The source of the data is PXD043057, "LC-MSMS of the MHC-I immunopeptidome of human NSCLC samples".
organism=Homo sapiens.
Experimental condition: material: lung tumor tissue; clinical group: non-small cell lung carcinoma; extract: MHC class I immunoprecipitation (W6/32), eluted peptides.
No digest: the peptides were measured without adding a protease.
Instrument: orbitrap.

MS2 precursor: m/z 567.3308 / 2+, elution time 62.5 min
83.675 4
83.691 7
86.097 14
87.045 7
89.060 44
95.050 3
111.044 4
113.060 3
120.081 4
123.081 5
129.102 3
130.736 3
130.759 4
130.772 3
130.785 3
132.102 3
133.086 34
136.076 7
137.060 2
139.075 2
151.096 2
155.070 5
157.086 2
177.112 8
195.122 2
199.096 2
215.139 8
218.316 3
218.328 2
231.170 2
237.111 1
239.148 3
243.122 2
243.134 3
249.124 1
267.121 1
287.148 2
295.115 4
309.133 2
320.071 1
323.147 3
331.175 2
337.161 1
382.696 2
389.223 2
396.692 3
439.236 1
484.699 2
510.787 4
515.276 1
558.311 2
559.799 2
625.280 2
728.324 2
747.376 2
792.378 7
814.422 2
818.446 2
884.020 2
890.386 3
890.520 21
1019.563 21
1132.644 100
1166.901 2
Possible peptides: no peptide assigned